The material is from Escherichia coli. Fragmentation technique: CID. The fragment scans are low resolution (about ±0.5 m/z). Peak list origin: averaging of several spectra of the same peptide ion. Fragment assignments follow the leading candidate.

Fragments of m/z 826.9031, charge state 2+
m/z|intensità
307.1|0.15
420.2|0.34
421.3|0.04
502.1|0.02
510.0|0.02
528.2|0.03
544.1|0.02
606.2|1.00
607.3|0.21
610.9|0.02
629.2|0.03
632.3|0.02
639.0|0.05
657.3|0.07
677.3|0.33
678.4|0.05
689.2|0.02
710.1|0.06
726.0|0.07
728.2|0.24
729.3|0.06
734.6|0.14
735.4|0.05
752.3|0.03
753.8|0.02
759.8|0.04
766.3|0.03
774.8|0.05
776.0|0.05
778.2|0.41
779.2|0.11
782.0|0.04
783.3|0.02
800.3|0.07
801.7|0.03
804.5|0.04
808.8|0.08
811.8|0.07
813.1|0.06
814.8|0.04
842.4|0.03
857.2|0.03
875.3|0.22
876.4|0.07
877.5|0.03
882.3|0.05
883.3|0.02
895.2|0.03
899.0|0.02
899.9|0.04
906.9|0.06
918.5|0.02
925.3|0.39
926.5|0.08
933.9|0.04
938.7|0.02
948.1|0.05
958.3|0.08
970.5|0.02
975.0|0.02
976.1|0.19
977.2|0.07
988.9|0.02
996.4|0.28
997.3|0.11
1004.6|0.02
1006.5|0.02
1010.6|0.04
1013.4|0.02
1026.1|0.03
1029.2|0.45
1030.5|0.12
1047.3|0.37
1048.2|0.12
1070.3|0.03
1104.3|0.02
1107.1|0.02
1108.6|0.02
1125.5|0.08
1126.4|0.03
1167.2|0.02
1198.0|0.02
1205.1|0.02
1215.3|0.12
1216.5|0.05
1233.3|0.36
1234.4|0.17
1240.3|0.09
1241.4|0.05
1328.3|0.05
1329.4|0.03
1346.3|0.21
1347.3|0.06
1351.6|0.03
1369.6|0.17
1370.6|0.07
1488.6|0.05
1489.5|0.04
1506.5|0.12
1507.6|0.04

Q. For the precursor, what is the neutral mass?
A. 1651.792 Da, the result of (m/z minus 1.00728) times 2.

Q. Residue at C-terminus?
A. Residue: lysine (K).

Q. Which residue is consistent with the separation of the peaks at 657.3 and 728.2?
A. For a gap of 70.9, the match is alanine (A), with residue mass 71.0.

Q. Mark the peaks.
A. 606.2 is y4, 1029.2 is b10-H2O, 778.2 is y6, 925.3 is y7, 1047.3 is b10, 1233.3 is b11, 420.2 is y3, 677.3 is y5, 996.4 is y8, 728.2 is b7, 875.3 is b8, 1346.3 is b12, 607.3 is y4 iso1, 976.1 is b9, 1369.6 is y11, 1234.4 is b11 iso1, 307.1 is y2, 734.6 is y12²⁺, 1506.5 is b13, 1215.3 is b11-H2O, 1048.2 is b10 iso1, 779.2 is y6 iso1, 997.3 is y8 iso1, 1240.3 is y10, 958.3 is b9-H2O, 1125.5 is y9, 657.3 is b6, 1370.6 is y11 iso1, 876.4 is b8 iso1, 977.2 is b9 iso1, 710.1 is b7-H2O, 1347.3 is b12 iso1, 729.3 is b7 iso1, 1241.4 is y10 iso1, 678.4 is y5 iso1, 1216.5 is b11-H2O iso1, 1488.6 is b13-H2O, 421.3 is y3 iso1, 1489.5 is b13-H2O iso1, 1507.6 is b13 iso1, 1126.4 is y9 iso1, 528.2 is b5, 1351.6 is y11-H2O, 857.2 is b8-H2O, 629.2 is a6

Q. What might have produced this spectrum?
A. ALVEDEAFTAWLC[Carbamidomethyl]K
Confidence in the match: high

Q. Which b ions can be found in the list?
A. b5, b6, b7, b8, b9, b10, b11, b12 and b13.

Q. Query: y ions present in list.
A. y2, y3, y4, y5, y6, y7, y8, y9, y10, y11 and y12.

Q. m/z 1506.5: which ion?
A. m/z 1506.5, ion b13, the first 13 residues (ALVEDEAFTAWLC), charge 1+.